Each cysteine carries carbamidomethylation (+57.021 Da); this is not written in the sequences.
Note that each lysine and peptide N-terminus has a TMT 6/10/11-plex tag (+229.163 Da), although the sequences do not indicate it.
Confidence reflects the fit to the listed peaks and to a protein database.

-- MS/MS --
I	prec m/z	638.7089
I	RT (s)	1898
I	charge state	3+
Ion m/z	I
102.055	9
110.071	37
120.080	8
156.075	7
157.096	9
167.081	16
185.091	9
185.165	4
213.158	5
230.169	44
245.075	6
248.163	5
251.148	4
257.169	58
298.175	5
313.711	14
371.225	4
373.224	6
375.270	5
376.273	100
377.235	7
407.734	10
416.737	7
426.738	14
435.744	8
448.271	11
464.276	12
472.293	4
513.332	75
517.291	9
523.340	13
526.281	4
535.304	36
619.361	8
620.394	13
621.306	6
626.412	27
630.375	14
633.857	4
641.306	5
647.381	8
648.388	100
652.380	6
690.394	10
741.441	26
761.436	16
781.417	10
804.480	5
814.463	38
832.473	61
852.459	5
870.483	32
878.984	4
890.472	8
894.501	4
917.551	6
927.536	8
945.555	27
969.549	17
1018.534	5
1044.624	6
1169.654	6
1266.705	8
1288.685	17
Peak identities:
y1 +K	376.273
y2 +H	513.332
y2++	257.169
y3 +L	626.412
y3++	313.711
y4 +D	741.441
y4++	371.225
y5 +E	870.483
y5++	435.744
y6 +V	969.549
y8 +SL	1169.654
y9 +P	1266.705
y9++	633.857
b1 +F	377.235
b2 +A	448.271
b3 +S	535.304
b4 +L	648.388
b6 +PS	832.473
b7 +L	945.555
b8 +V	1044.624
b10 +ED	1288.685
y5-H2O++	426.738
b3-H2O	517.291
b4-H2O	630.375
b6-H2O	814.463
b7-H2O	927.536
a4	620.394
a6	804.480
internal-PS-CO	157.096
internal-PS-H2O	167.081
internal-PS	185.091
internal-LV-CO	185.165
internal-LV	213.158
internal-ED	245.075
internal-LH	251.148
internal-SLP	298.175
internal-PSLVE	526.281
internal-PSLVED	641.306
Imm-E	102.055
Imm-H	110.071
Imm-F	120.080
cleaved tag	230.169
Peptide matches:
1. FASLPSLVEDLHK: 99%
PTMs: only the fixed ones; Theoretical neutral mass: 1913.1028 Da; Matched intensity: 85%; Source protein: P-type domain-containing protein (GAA2, A0A8V0Z4C3); Order not shown by the fragments: none

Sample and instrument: The sample is from Gallus gallus. Recorded for this sample: strain: specific-pathogen-free chicken; material: bursa of Fabricius; fraction: 8. Enzyme: trypsin. Data were collected with HCD fragmentation on Q Exactive Plus.